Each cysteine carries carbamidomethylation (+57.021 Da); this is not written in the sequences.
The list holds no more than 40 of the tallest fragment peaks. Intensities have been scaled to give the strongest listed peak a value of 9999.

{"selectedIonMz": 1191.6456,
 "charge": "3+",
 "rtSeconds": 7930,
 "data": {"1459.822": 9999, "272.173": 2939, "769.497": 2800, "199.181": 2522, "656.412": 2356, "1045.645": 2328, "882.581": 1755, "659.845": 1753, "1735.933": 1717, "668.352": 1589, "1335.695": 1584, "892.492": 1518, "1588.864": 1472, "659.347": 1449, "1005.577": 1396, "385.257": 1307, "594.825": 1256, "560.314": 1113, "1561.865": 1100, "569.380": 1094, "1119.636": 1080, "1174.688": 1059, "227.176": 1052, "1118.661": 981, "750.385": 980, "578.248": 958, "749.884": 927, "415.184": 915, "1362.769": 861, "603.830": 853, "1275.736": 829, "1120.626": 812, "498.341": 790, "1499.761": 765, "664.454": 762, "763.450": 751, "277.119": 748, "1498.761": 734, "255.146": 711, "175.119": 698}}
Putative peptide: IIPIARPEVELNSEYIFEPSTEYILSALLPR (prob. 0.99)
Calculated monoisotopic mass: 3571.9178 Da
Precursor mass error: -0.8 ppm
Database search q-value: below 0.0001
From protein: ATP synthase gamma chain (atpG, D5RBY8)
Location: 187-217
Observed mass: 3571.915 Da
Interpreted peaks:
- 175.119: y1
- 199.181: a2
- 227.176: b2
- 255.146: y2-NH3
- 272.173: y2
- 277.119: internal FE
- 385.257: y3
- 415.184: internal EPST
- 498.341: y4
- 569.380: y5
- 578.248: internal PSTEY
- 656.412: y6
- 664.454: b6
- 769.497: y7
- 882.581: y8
- 1045.645: y9
- 1118.661: b10
- 1174.688: y10
- 1275.736: y11
- 1362.769: y12
- 1459.822: y13
- 1561.865: b14
- 1588.864: y14
- 1735.933: y15

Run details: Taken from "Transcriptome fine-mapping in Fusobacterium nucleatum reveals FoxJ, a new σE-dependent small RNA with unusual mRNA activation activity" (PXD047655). Sample organism: Fusobacterium nucleatum subsp. nucleatum ATCC 23726. Sample conditions: strain: ATCC 23726; material: cells; genome: NZ_CP028109.1. Proteolysis: trypsin. Which instrument and fragmentation? Orbitrap Fusion and HCD.